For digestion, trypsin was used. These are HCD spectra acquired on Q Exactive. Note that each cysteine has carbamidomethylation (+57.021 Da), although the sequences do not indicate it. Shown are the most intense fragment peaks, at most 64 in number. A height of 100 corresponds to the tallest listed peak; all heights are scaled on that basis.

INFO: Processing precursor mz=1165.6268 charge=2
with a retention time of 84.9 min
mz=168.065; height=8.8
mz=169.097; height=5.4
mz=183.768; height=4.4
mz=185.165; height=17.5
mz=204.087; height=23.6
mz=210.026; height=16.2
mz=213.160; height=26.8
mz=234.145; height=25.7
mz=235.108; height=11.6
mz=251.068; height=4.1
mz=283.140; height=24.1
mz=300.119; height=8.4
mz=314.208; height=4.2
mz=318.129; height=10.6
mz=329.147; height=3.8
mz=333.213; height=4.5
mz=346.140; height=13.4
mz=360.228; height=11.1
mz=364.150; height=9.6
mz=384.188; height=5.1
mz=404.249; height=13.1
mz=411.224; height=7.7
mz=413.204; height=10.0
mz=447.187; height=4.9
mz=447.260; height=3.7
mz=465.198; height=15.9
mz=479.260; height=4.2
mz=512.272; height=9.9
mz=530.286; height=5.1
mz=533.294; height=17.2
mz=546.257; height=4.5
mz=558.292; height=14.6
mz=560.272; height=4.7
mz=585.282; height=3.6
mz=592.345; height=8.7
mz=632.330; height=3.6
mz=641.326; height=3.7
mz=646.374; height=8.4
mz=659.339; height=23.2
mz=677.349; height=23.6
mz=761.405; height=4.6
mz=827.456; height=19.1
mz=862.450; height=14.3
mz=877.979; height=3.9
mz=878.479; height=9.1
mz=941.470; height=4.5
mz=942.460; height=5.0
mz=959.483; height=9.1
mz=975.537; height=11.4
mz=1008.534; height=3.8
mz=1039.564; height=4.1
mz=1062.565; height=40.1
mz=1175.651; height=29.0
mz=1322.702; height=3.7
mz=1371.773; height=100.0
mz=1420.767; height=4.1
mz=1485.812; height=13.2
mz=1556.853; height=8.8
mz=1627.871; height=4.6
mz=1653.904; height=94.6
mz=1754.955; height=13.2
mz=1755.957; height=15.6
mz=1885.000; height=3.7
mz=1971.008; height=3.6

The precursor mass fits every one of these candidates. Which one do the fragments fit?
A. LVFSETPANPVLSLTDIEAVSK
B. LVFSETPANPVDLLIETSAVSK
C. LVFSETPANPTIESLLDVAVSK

A, LVFSETPANPVLSLTDIEAVSK. Matched b and y ion counts: 22 for A, 17 for B and 16 for C.

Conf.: 99%
Peak assignments: y13 = 1371.773, y16 = 1653.904, y10 = 1062.565, y11 = 1175.651, b2 = 213.160, y2 = 234.145, internal PAN = 283.140, b6 = 677.349, b6-H2O = 659.339, y16^2 = 827.456, a2 = 185.165, y5 = 533.294, internal FSET = 465.198, y17+i = 1755.957, b5-H2O = 558.292, y8 = 862.450, internal FSE-H2O = 346.140, y17 = 1754.955, y14 = 1485.812, y4 = 404.249, internal FS = 235.108, y9 = 975.537, b3 = 360.228, internal SET = 318.129, internal FSE = 364.150, b9 = 959.483, y15 = 1556.853, internal PANPVL = 592.345, y6 = 646.374, internal SET-H2O = 300.119, internal PA = 169.097, internal TPAN = 384.188, b9-NH3 = 942.460, y7 = 761.405, b9-H2O = 941.470, y3 = 333.213, internal PANPV = 479.260, internal LSL = 314.208, y17^2 = 877.979, b4 = 447.260